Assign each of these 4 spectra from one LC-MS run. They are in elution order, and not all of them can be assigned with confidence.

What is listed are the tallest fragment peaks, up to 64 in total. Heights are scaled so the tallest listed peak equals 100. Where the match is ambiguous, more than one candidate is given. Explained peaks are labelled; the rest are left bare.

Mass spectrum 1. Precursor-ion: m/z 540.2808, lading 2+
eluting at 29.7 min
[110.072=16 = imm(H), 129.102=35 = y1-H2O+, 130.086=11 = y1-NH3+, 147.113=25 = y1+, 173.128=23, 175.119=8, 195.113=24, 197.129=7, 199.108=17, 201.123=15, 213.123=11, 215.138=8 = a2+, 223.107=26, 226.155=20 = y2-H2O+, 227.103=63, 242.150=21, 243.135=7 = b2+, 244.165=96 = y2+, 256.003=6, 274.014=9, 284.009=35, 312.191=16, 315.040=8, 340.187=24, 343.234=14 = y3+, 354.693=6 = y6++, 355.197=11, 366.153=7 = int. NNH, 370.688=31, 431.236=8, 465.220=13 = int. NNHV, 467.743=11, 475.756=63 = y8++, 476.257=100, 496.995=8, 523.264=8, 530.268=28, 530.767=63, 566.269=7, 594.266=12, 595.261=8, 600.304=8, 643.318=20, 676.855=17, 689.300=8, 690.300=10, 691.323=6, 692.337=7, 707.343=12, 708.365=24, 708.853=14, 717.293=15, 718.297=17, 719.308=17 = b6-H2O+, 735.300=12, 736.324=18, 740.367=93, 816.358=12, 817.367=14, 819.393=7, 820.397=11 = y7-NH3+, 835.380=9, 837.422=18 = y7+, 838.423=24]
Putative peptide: Q(+0.98)LENNHVPK - 0.70 or QLENNHVPK via the M+1 peak - 0.30
The 1 Da shift has two readings: isotope or deamidation.
Protein: Oxidoreductase NAD-binding domain-containing protein 1 (OXNAD1, Q96HP4)
Species: Homo sapiens

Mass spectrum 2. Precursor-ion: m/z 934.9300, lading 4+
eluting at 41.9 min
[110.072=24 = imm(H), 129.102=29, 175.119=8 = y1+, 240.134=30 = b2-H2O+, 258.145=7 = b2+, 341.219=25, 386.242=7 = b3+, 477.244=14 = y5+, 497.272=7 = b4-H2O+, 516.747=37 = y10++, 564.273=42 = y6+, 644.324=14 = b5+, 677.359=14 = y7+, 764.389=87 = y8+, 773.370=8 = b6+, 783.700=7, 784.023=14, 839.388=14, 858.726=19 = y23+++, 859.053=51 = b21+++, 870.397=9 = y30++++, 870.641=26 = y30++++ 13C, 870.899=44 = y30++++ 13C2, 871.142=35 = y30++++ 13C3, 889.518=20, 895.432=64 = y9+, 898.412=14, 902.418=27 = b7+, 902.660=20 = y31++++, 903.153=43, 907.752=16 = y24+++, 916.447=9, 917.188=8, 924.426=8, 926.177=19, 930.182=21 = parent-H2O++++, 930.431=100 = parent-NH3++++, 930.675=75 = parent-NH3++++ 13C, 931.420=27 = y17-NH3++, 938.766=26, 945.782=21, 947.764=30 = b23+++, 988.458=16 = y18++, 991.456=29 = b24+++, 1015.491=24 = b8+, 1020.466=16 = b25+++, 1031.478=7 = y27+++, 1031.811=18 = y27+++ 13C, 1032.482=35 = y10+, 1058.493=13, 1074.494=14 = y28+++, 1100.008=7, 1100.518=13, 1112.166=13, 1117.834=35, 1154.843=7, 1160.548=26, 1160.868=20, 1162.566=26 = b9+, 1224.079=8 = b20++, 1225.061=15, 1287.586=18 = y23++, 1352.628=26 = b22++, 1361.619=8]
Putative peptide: KEKEEEELFPESERPEMLSEQEHMSISGSSAR via the M+1 peak - 0.90
Matched intensity: 73%
Protein: Poly(U)-binding-splicing factor PUF60 (PUF60, Q9UHX1)
Species: Homo sapiens
Order not shown by the fragments: P10-R14, P15-E20, G28-A31

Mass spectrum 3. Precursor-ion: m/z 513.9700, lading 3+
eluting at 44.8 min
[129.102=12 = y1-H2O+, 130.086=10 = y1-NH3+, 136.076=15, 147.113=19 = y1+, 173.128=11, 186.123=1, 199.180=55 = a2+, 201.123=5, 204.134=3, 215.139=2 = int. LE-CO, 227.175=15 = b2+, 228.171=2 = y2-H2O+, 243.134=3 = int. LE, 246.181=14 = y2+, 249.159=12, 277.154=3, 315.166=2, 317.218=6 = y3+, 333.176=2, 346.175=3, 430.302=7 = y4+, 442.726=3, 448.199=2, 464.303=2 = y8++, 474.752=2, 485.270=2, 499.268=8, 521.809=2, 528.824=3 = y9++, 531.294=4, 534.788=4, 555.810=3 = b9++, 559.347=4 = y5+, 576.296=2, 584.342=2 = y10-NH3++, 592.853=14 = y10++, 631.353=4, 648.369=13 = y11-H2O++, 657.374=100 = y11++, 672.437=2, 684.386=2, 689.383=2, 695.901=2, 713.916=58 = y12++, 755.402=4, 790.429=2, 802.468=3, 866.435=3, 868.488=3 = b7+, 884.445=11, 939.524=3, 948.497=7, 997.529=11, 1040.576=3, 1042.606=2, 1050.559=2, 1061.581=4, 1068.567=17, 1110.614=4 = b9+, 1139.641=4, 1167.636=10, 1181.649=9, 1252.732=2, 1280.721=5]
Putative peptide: LLEQERVIELAVK - 0.90
Error: -9.7 ppm
Matched intensity: 64%
Protein: Oxidoreductase NAD-binding domain-containing protein 1 (OXNAD1, Q96HP4)
Species: Homo sapiens
Order not shown by the fragments: R6-V7

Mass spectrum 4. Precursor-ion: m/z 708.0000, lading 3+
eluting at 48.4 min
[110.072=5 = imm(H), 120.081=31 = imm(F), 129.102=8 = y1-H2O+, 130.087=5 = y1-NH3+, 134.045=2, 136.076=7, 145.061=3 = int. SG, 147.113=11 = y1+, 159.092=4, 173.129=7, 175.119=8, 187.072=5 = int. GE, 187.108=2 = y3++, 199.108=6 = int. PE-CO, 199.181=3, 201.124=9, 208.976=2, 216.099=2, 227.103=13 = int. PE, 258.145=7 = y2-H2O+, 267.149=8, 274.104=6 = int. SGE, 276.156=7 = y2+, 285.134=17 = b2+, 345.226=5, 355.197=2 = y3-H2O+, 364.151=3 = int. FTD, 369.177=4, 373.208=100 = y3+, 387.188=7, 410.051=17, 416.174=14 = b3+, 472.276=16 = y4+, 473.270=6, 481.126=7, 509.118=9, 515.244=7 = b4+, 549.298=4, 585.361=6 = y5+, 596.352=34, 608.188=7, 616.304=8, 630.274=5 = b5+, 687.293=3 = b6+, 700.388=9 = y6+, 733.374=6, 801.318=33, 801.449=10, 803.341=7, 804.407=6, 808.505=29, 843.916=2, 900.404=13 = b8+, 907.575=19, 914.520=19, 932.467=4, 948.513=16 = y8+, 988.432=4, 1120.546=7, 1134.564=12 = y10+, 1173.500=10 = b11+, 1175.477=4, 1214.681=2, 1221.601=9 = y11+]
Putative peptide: FHMVDGNVSGEFTDLVPEK via the M+1 peak - 0.90
Matched intensity: 53%
Protein: Activator of 90 kDa heat shock protein ATPase homolog 1 (AHSA1, O95433)
Species: Homo sapiens
Order not shown by the fragments: F1-H2, N7-V8, G10-E11, F12-T13

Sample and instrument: Species: Homo sapiens. Enzymatic digestion was performed using trypsin. Frag. method: HCD.